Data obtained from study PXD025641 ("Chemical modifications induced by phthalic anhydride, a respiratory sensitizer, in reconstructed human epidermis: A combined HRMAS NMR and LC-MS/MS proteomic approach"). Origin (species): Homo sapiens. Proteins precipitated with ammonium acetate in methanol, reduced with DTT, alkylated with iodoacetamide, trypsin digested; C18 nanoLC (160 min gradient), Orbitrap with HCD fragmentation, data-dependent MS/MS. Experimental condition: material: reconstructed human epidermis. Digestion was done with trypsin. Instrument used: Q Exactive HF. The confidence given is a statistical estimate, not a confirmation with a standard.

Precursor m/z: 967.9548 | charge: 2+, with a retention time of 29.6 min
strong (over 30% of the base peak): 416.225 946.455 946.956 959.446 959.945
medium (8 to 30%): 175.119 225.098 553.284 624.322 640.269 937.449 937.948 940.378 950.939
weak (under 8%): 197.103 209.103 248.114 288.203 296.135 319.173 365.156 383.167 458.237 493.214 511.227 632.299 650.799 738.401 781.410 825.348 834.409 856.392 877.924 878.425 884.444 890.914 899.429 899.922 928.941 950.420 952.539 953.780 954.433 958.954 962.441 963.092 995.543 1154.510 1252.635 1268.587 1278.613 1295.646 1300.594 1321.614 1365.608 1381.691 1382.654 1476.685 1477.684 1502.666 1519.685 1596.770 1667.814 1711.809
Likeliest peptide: HSASQEGQDTIR[Deamidated]AHPGSR
Posterior probability: 0.90
Other candidates: none
Monoisotopic mass: 1933.8991 Da | Intensity explained: 45% | Cleavages seen: 14 of 17 | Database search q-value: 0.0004 | Protein match: Filaggrin (FLG, P20930) | Position in protein: 1155-1172 | Taxon: Homo sapiens | Neutral mass: 1933.895 Da | Stretches of unproven order: G7-Q8, T10-I11, G16-S17
Peaks accounted for: 175.12 y1, 197.10 a2, 225.10 b2, 296.14 b3, 319.17 y3, 365.16 b4-H2O, 383.17 b4, 416.23 y4, 493.21 b5-H2O, 511.23 b5, 553.28 y5, 624.32 y6, 640.27 b6, 781.41 y7, 825.35 b8, 890.91 y17-NH3++, 899.43 y17++, 940.38 b9, 958.95 precursor-H2O++, 959.45 precursor-NH3++, 959.95 precursor-NH3++ M+1, 995.54 y9, 1154.51 b11, 1278.61 y12-NH3, 1295.65 y12, 1365.61 b13-NH3, 1502.67 b14-NH3, 1519.69 b14